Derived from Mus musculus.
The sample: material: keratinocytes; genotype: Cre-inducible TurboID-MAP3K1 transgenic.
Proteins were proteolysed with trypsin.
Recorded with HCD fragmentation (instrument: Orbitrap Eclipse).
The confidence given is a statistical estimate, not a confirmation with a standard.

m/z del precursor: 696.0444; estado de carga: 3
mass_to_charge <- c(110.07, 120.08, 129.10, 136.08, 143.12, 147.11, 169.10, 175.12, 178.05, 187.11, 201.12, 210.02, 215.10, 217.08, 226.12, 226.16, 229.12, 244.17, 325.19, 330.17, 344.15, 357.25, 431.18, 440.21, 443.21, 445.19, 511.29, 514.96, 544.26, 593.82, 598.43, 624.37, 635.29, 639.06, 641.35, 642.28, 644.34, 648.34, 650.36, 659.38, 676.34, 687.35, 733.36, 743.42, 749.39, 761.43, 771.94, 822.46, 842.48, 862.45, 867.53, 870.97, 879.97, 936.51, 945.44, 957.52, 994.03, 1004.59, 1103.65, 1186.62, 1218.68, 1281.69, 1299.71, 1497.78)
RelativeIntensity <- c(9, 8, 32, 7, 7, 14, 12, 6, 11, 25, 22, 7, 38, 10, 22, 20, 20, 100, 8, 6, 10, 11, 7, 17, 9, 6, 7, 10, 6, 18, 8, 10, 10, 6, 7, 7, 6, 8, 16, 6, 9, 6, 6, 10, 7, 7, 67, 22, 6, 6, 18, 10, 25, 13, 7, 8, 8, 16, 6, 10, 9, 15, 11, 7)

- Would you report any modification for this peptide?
  Negative.

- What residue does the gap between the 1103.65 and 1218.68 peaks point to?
  The spacing of 115.03 matches aspartate (D), whose residue mass is 115.03.

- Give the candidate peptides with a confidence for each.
  VDIDTPQVDVHGPDLKIPK - 0.99

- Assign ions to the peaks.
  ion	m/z
y1	147.11
y2	244.17
y3	357.25
y5	598.43
y8	867.53
y9	1004.59
y10	1103.65
y11	1218.68
y12^2+	659.38
y14^2+	771.94
y15^2+	822.46
y16^2+	879.97
y17^2+	936.51
y18^2+	994.03
b2	215.10
b4	443.21
b5	544.26
y1-H2O	129.10
y2-H2O	226.16
y16-H2O^2+	870.97
a2	187.11
internal DI-CO	201.12
internal DT	217.08
internal PQ	226.12
internal DI	229.12
internal PQV	325.19
internal IDT	330.17
internal DID	344.15
internal PQVD	440.21
internal DIDT	445.19
internal PQVDVH	676.34
H immonium	110.07

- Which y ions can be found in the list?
  y1, y2, y3, y5, y8, y9, y10, y11, y12, y14, y15, y16, y17 and y18.

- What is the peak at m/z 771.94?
  That's y14^2+ at m/z 771.94, in other words the last 14 residues (PQVDVHGPDLKIPK), charge 2+.

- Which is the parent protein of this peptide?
  AHNAK nucleoprotein (Ahnak, E9Q616), residues 732 to 750.

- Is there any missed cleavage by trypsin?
  The sequence shows 1: after K16.